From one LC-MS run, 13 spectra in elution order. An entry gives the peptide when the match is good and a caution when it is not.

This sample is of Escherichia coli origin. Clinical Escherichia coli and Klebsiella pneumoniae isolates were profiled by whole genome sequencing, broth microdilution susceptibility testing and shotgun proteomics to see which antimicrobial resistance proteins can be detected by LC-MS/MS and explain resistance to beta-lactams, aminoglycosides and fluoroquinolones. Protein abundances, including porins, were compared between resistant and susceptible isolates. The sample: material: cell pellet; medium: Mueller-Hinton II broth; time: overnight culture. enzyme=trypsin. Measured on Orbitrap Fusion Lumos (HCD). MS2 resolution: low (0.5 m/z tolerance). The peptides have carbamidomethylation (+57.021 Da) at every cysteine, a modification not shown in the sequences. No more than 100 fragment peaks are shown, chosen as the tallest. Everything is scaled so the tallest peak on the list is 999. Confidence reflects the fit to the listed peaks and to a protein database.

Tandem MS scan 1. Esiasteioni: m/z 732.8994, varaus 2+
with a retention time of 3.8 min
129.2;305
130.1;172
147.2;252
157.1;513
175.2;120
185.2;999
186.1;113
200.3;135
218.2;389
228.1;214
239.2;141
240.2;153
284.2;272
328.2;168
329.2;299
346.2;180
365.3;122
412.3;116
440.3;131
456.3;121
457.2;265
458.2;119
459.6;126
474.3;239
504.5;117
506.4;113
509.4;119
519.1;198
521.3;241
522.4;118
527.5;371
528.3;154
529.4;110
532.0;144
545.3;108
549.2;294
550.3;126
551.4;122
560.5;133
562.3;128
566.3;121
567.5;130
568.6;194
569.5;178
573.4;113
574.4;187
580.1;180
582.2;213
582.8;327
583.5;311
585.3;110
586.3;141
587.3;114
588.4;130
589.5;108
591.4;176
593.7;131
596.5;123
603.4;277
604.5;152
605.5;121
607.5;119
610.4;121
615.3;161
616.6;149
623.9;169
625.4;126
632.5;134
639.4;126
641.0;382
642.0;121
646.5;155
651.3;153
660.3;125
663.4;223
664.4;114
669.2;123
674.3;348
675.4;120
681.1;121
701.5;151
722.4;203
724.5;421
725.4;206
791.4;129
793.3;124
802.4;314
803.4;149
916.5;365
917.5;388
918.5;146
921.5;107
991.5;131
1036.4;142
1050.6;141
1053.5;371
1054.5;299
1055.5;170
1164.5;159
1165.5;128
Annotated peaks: 147.2 is y(1) | 218.2 is y(2) | 346.2 is y(3) | 474.3 is y(4) | 603.4 is y(5) | 674.3 is y(6) | 802.4 is y(7) | 916.5 is y(8) | 1053.5 is y(9) | 527.5 is y(9)(2+) | 591.4 is y(10)(2+) | 641.0 is y(11)(2+) | 185.2 is b(2) | 284.2 is b(3) | 412.3 is b(4) | 663.4 is b(6) | 791.4 is b(7) | 991.5 is b(9) | 129.2 is y(1)-H2O | 328.2 is y(3)-H2O | 456.3 is y(4)-H2O | 457.2 is y(4)-NH3 | 585.3 is y(5)-H2O | 586.3 is y(5)-NH3 | 157.1 is a(2) | 521.3 is a(5) | 664.4 is b(6) isotope | 675.4 is y(6) isotope | 803.4 is y(7) isotope | 1054.5 is y(9) isotope
First choice: ALVQHNKAEQQAK
Certainty: 99%

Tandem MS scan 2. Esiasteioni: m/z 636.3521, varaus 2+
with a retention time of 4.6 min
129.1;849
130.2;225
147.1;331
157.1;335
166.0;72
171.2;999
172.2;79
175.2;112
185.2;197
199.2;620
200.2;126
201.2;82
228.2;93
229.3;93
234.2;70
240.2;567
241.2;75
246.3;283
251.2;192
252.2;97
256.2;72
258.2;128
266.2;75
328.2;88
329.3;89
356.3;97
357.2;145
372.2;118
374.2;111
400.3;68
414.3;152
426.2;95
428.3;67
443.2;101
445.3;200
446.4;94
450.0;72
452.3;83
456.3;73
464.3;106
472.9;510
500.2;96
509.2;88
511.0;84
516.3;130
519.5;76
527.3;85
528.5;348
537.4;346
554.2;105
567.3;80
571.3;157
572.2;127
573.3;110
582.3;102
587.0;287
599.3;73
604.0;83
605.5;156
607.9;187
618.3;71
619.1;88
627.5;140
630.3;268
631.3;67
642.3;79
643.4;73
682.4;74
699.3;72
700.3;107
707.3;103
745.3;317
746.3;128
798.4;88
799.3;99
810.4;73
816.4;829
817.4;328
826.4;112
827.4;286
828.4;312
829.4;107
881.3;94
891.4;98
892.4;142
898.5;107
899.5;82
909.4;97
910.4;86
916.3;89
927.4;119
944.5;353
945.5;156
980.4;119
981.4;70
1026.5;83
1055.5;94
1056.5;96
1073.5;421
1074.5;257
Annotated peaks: 147.1 is y(1) | 246.3 is y(2) | 374.2 is y(3) | 445.3 is y(4) | 516.3 is y(5) | 630.3 is y(6) | 745.3 is y(7) | 816.4 is y(8) | 944.5 is y(9) | 472.9 is y(9)(2+) | 1073.5 is y(10) | 537.4 is y(10)(2+) | 587.0 is y(11)(2+) | 199.2 is b(2) | 328.2 is b(3) | 456.3 is b(4) | 527.3 is b(5) | 642.3 is b(6) | 827.4 is b(8) | 898.5 is b(9) | 1026.5 is b(10) | 129.1 is y(1)-H2O | 228.2 is y(2)-H2O | 356.3 is y(3)-H2O | 357.2 is y(3)-NH3 | 798.4 is y(8)-H2O | 927.4 is y(9)-NH3 | 1055.5 is y(10)-H2O | 1056.5 is y(10)-NH3 | 509.2 is b(5)-H2O | 810.4 is b(8)-NH3 | 171.2 is a(2) | 627.5 is precursor-H2O(2+) | 631.3 is y(6) isotope | 746.3 is y(7) isotope | 817.4 is y(8) isotope | 945.5 is y(9) isotope | 1074.5 is y(10) isotope
First choice: VVEKADNAAQVK
Certainty: 99%

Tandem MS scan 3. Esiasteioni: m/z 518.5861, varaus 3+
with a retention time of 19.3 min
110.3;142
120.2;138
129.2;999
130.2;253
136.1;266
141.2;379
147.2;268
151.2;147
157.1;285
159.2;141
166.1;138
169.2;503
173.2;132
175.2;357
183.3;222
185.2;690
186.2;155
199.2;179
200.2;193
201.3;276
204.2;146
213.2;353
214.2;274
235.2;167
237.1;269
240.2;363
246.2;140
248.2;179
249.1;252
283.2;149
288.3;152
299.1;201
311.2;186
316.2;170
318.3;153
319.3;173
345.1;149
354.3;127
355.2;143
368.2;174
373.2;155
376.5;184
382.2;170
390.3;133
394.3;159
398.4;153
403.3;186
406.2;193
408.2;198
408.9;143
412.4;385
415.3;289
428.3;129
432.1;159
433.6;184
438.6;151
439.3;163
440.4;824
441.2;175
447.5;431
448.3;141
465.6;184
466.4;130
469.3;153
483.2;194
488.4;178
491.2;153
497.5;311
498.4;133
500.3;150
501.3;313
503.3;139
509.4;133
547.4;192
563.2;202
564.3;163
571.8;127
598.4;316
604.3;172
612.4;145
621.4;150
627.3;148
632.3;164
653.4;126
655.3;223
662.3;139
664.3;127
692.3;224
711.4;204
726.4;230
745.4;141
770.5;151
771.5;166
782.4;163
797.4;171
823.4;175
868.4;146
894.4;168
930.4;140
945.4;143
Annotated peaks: 175.2 is y(1) | 246.2 is y(2) | 627.3 is y(5) | 447.5 is y(7)(2+) | 497.5 is y(8)(2+) | 547.4 is y(9)(2+) | 653.4 is y(11)(2+) | 249.1 is b(2) | 110.3 is imm. H | 120.2 is imm. F
First choice: TM[+15.9949]VIVTHEM[+15.9949]SFAR
Certainty: 90%

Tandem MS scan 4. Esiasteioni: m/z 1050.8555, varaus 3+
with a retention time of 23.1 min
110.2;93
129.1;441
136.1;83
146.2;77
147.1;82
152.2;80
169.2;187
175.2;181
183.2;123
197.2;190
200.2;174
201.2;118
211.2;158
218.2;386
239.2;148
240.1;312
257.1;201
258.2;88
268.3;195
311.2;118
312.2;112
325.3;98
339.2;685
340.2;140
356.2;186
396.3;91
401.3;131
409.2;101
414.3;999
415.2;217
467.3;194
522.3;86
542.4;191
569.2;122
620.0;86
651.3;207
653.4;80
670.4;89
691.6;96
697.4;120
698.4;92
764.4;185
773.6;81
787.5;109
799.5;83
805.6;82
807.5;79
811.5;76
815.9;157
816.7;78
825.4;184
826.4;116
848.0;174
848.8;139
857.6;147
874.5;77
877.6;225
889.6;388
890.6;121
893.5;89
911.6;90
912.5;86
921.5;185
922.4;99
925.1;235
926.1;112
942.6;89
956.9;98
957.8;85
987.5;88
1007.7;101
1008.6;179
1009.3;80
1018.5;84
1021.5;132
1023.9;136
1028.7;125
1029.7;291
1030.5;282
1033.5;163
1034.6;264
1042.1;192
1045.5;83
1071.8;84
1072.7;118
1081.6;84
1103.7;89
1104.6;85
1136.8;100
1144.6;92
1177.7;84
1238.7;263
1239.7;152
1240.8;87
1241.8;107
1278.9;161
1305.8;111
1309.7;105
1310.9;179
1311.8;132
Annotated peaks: 147.1 is y(1) | 218.2 is y(2) | 414.3 is y(4) | 542.4 is y(5) | 670.4 is y(6) | 799.5 is y(7) | 1028.7 is y(9) | 1238.7 is y(11) | 620.0 is y(11)(2+) | 1309.7 is y(12) | 211.2 is b(2) | 339.2 is b(3) | 467.3 is b(4) | 1081.6 is b(9) | 848.0 is b(14)(2+) | 921.5 is b(15)(2+) | 956.9 is b(16)(2+) | 129.1 is y(1)-H2O | 396.3 is y(4)-H2O | 653.4 is y(6)-NH3 | 889.6 is y(16)(2+) or y(23)-H2O(3+) | 136.1 is imm. Y | 415.2 is y(4) isotope | 1239.7 is y(11) isotope
First choice: [-17.0265]-QVQQPVM[+15.9949]DRYQQHGM[+15.9949]APLTQEQKPVAK
Certainty: 99%

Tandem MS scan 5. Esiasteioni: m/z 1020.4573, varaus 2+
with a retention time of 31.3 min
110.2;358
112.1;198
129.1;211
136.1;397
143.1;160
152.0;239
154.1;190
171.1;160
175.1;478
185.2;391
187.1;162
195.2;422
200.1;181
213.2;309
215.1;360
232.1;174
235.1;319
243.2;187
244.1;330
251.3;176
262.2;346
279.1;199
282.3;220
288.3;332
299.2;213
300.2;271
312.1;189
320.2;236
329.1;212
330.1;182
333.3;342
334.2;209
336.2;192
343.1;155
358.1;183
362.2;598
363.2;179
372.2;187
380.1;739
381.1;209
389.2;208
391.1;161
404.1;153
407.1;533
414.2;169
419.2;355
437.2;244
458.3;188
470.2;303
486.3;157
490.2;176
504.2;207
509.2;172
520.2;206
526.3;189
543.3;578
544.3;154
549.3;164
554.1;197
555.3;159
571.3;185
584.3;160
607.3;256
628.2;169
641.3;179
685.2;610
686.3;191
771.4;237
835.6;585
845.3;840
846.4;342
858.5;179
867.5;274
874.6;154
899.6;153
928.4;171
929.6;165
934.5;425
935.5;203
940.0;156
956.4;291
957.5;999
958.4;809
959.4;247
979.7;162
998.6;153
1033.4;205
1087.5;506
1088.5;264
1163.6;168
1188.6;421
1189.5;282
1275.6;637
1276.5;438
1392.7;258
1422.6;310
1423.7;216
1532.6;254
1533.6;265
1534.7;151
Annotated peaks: 175.1 is y(1) | 232.1 is y(2) | 607.3 is y(5) | 835.6 is y(7) | 998.6 is y(8) | 549.3 is y(9)(2+) | 899.6 is y(15)(2+) | 243.2 is b(2) | 380.1 is b(3) | 437.2 is b(4) | 584.3 is b(5) | 685.2 is b(6) | 362.2 is b(3)-H2O | 419.2 is b(4)-H2O | 215.1 is a(2) | 110.2 is imm. H | 136.1 is imm. Y | 363.2 is b(3)-H2O isotope | 381.1 is b(3) isotope | 686.3 is b(6) isotope
First choice: ELHGM[+15.9949]TEEVYLDEM[+15.9949]VGR
Certainty: 99%

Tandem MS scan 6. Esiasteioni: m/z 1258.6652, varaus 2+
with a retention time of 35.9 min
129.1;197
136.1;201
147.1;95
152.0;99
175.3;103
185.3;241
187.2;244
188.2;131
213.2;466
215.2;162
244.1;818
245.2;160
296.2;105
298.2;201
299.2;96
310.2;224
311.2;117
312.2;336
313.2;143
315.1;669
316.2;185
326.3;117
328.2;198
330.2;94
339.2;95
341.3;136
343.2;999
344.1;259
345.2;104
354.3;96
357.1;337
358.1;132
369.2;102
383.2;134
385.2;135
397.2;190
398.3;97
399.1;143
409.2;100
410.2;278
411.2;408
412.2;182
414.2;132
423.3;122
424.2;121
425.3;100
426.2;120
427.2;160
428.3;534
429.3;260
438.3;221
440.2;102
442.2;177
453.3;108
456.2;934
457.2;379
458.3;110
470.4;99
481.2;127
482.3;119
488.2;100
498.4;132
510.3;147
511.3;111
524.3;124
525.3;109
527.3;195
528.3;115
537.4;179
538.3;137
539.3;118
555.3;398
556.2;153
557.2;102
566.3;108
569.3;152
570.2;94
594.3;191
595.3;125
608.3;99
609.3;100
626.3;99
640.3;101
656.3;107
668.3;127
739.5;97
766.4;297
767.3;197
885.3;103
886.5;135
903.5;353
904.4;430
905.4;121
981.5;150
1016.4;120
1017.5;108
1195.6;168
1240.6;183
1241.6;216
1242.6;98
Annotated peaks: 147.1 is y(1) | 310.2 is y(2) | 423.3 is y(3) | 608.3 is y(5) | 766.4 is y(7) | 903.5 is y(8) | 1016.4 is y(9) | 244.1 is b(3) | 343.2 is b(4) | 456.2 is b(5) | 555.3 is b(6) | 668.3 is b(7) | 904.4 is b(18)(2+) | 886.5 is y(8)-NH3 | 438.3 is b(5)-H2O | 315.1 is a(4) | 428.3 is a(5) | 527.3 is a(6) | 129.1 is b(2) or y(1)-H2O | 537.4 is y(4) or b(6)-H2O | 1240.6 is b(13)-NH3 or y(11)-H2O | 136.1 is imm. Y | 457.2 is b(5) isotope | 556.2 is b(6) isotope
First choice: GADVLVLTSGQTDNKIHGTANIYK with an M+1 precursor
Certainty: 60%
Alternative assignments: GADVLVLTSGQTDNKIHGTADIYK (25%)

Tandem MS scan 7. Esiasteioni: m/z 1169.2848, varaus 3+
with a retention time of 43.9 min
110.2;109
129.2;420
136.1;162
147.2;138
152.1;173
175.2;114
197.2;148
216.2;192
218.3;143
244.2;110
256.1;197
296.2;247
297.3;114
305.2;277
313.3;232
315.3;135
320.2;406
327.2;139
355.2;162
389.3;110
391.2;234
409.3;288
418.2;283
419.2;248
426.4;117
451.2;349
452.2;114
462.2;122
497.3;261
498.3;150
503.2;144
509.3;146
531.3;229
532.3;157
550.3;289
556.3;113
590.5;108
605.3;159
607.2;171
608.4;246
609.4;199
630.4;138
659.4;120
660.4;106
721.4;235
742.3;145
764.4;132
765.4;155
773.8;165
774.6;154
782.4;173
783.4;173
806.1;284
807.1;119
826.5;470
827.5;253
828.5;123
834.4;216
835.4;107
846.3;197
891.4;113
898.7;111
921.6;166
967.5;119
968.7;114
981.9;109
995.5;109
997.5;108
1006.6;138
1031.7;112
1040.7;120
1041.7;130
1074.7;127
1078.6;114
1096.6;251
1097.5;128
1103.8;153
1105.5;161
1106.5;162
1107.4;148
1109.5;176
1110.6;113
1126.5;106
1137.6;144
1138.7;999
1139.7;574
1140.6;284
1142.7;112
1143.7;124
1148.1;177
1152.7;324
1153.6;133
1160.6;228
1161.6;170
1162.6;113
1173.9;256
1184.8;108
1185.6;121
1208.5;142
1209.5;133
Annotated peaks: 147.2 is y(1) | 218.3 is y(2) | 305.2 is y(3) | 418.2 is y(4) | 630.4 is y(6) | 826.5 is y(8) | 1041.7 is y(10) | 1138.7 is y(11) | 1074.7 is y(20)(2+) | 1173.9 is y(22)(2+) | 320.2 is b(3) | 605.3 is b(6) | 1160.6 is b(11) | 806.1 is b(15)(2+) | 1184.8 is b(22)(2+) | 129.2 is y(1)-H2O | 531.3 is y(5) or b(10)(2+) | 136.1 is imm. Y | 827.5 is y(8) isotope | 1139.7 is y(11) isotope | 1161.6 is b(11) isotope
First choice: GM[+15.9949]DVADKISQVPTHDVGPYQNVPSKPVVILSAK
Certainty: 99%

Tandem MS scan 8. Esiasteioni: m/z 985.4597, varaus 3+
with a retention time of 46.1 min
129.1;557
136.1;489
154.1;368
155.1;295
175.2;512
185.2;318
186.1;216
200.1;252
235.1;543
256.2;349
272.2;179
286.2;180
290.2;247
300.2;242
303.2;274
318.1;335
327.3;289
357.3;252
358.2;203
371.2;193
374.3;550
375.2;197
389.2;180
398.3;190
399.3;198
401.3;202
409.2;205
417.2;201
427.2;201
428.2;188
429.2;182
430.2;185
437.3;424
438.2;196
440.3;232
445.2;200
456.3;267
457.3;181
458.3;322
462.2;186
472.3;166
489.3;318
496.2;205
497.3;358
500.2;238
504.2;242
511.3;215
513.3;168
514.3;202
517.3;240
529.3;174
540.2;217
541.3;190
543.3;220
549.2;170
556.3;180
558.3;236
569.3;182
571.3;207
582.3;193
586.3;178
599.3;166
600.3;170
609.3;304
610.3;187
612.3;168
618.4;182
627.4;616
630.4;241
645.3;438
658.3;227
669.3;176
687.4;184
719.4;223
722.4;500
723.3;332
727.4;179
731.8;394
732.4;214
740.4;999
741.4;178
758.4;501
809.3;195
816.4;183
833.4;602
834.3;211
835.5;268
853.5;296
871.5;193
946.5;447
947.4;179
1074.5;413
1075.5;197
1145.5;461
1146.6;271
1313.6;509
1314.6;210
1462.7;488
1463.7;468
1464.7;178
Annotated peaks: 175.2 is y(1) | 303.2 is y(2) | 374.3 is y(3) | 489.3 is y(4) | 618.4 is y(5) | 719.4 is y(6) | 833.4 is y(7) | 417.2 is y(7)(2+) | 946.5 is y(8) | 1074.5 is y(9) | 1145.5 is y(10) | 1462.7 is y(13) | 235.1 is b(2) | 809.3 is b(8) | 286.2 is y(2)-NH3 | 472.3 is y(4)-NH3 | 816.4 is y(7)-NH3 | 136.1 is imm. Y | 375.2 is y(3) isotope | 834.3 is y(7) isotope | 947.4 is y(8) isotope | 1075.5 is y(9) isotope | 1146.6 is y(10) isotope | 1463.7 is y(13) isotope
First choice: SM[+15.9949]TGNCAALAALADEPGYAQINTEDAKR
Certainty: 99%

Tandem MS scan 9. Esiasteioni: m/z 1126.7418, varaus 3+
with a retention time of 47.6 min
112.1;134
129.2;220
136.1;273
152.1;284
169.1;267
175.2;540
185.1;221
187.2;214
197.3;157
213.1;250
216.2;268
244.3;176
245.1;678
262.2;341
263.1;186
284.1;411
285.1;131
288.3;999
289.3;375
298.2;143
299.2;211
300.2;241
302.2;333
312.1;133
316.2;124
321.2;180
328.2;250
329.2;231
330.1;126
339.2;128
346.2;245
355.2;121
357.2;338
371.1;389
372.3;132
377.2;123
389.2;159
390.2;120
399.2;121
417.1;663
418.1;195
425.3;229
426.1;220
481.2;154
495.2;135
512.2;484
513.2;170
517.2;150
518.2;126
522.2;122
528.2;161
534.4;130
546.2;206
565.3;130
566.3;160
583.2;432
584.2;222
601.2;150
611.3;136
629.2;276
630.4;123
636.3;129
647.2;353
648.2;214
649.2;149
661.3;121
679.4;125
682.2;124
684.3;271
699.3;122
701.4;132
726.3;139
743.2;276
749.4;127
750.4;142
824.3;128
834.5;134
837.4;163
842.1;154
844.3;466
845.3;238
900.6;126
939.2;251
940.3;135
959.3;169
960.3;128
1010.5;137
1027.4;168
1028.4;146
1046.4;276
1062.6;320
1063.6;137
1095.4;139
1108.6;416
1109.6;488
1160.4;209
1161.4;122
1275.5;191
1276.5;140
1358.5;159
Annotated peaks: 175.2 is y(1) | 262.2 is y(2) | 425.3 is y(3) | 213.1 is y(3)(2+) | 512.2 is y(4) | 583.2 is y(5) | 684.3 is y(6) | 844.3 is y(7) | 959.3 is y(8) | 1046.4 is y(9) | 1160.4 is y(10) | 1275.5 is y(11) | 1358.5 is y(23)(2+) | 245.1 is y(2)-NH3 | 495.2 is y(4)-NH3 | 565.3 is y(5)-H2O | 566.3 is y(5)-NH3 | 136.1 is imm. Y | 513.2 is y(4) isotope | 584.2 is y(5) isotope | 845.3 is y(7) isotope | 960.3 is y(8) isotope | 1161.4 is y(10) isotope | 1276.5 is y(11) isotope
First choice: CSADETPVCCCMDVGTIM[+15.9949]DNSDCTASYSR
Certainty: 55%
Alternative assignments: CSADETPVCCCM[+15.9949]DVGTIMDNSDCTASYSR (35%)

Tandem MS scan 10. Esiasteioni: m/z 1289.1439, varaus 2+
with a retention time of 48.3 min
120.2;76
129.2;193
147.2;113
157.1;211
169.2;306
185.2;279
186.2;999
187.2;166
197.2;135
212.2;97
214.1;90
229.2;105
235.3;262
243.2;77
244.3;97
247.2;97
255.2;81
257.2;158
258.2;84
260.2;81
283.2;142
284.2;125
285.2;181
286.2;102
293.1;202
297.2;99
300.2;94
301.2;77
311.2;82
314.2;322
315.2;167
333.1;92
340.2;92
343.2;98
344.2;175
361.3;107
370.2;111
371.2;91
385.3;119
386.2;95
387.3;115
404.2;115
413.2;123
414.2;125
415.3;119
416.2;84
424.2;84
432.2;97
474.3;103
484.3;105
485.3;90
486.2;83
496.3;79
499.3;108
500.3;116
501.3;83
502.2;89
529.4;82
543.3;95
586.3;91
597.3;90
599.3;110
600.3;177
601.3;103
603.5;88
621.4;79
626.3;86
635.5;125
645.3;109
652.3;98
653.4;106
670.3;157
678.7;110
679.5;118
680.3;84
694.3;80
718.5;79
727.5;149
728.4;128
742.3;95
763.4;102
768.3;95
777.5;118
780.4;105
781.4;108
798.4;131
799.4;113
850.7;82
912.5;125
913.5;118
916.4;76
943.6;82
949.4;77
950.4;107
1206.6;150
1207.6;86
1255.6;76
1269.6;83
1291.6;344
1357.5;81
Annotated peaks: 147.2 is y(1) | 260.2 is y(2) | 361.3 is y(3) | 474.3 is y(4) | 603.5 is y(5) | 185.2 is b(2) | 314.2 is b(3) | 413.2 is b(4) | 484.3 is b(5) | 599.3 is b(6) | 727.5 is b(7) | 798.4 is b(8) | 912.5 is b(9) | 129.2 is y(1)-H2O | 243.2 is y(2)-NH3 | 344.2 is y(3)-NH3 | 718.5 is y(13)-H2O(2+) | 780.4 is b(8)-H2O | 781.4 is b(8)-NH3 | 157.1 is a(2) | 385.3 is a(4)
First choice: ALEVADKANPDM[+15.9949]SAM[+15.9949]VEGIELTLK
Certainty: 99%

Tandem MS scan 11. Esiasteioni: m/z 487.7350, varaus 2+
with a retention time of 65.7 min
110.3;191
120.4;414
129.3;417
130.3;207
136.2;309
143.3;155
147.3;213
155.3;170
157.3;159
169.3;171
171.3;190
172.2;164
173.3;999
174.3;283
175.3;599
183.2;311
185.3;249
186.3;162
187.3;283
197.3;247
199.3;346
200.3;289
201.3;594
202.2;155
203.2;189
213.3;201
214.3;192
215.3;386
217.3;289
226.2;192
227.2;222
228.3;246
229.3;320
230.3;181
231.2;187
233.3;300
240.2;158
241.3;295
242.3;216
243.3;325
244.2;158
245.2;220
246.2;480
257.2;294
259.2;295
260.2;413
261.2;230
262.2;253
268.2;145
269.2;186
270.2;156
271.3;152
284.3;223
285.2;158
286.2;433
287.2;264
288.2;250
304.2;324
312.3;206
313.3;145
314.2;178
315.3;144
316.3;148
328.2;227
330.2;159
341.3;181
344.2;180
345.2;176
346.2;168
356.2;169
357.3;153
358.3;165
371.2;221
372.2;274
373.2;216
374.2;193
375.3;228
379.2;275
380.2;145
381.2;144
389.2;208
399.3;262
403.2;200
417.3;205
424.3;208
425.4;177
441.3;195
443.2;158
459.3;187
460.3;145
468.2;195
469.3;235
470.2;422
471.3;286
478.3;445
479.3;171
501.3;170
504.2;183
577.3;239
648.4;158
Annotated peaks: 175.3 is y(1) | 246.2 is y(2) | 372.2 is b(3) | 257.2 is b(2)-H2O | 344.2 is a(3)
First choice: [+42.0106]-MTPDELAR
Certainty: 60%

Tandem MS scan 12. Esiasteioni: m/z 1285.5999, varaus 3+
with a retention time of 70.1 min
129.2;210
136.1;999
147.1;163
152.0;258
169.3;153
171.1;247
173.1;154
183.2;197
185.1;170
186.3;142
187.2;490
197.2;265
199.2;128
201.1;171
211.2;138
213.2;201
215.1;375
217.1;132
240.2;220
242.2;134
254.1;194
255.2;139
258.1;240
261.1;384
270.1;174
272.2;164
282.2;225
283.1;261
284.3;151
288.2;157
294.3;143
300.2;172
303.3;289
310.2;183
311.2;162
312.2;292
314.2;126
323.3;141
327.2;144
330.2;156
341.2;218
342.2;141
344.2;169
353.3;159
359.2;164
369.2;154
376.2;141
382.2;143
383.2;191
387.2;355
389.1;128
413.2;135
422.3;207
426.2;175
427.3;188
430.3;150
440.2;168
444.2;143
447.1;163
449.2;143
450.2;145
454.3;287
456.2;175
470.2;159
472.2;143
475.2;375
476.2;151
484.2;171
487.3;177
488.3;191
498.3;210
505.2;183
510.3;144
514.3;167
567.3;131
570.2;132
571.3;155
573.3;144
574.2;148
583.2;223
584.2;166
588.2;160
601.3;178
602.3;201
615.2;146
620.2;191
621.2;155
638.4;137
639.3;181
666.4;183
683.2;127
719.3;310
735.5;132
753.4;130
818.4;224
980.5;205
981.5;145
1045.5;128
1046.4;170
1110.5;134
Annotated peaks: 147.1 is y(1) | 261.1 is y(2) | 376.2 is y(3) | 505.2 is y(4) | 620.2 is y(5) | 719.3 is y(6) | 818.4 is y(7) | 1046.4 is y(9) | 215.1 is b(2) | 601.3 is b(6) | 310.2 is b(3)-H2O | 187.2 is a(2) | 300.2 is a(3)
First choice: LTIGTDIDTAEVLEEM[+15.9949]GAEHVPCPVDDIVVDEDNK
Certainty: 90%

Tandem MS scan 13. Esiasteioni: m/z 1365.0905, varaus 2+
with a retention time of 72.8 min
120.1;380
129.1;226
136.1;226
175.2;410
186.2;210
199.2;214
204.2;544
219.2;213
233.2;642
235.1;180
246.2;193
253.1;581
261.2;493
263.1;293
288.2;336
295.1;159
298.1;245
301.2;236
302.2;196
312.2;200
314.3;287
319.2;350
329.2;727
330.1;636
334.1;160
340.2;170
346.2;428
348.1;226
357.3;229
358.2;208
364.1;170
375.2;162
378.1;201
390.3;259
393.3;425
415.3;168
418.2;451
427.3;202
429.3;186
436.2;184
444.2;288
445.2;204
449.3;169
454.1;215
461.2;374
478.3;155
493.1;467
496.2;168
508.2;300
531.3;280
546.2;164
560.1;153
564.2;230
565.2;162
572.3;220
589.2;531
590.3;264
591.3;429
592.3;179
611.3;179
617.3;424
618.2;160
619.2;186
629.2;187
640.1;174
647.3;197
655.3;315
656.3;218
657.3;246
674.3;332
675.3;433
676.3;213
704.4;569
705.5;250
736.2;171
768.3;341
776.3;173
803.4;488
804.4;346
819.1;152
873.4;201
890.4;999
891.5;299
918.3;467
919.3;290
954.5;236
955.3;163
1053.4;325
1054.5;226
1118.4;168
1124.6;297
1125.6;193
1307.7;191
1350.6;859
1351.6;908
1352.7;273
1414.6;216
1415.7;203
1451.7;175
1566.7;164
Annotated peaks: 175.2 is y(1) | 246.2 is y(2) | 393.3 is y(3) | 508.2 is y(4) | 655.3 is y(5) | 768.3 is y(6) | 954.5 is y(8) | 1414.6 is y(12) | 261.2 is b(2) | 390.3 is b(3) | 461.2 is b(4) | 375.2 is y(3)-H2O | 233.2 is a(2) | 136.1 is imm. Y | 955.3 is y(8) isotope | 1415.7 is y(12) isotope
First choice: FIEAM[+15.9949]DDDFNTPEAYSVLFDM[+15.9949]AR
Certainty: 90%